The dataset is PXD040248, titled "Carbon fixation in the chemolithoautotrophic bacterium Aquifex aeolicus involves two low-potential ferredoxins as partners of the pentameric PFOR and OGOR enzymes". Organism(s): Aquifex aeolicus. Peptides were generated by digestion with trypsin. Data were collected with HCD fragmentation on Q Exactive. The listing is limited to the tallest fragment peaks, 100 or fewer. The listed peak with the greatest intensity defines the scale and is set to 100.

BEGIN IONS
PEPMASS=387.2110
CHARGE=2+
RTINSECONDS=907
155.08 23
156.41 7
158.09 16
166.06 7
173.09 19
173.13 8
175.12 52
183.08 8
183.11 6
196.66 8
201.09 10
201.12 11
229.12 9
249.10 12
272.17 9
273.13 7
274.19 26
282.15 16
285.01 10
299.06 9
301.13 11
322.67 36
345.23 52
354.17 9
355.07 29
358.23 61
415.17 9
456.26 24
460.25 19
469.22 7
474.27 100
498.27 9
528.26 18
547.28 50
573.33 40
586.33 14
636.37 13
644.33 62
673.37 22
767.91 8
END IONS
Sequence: EAVEAVR - 99%
Explained intensity: 44%
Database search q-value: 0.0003
From protein: Deoxyribose-phosphate aldolase (deoC, O66540)
Residues: 75-81
Order not shown by the fragments: E1-A2
Fragment matches: y1 175.12 | y2 274.19 | y3 345.23 | y4 474.27 | y5 573.33 | b2 201.09 | y1-NH3 158.09 | y4-H2O 456.26 | b2-H2O 183.08 | b3-H2O 282.15 | a2 173.09 | int. VE-CO 201.12 | int. VE 229.12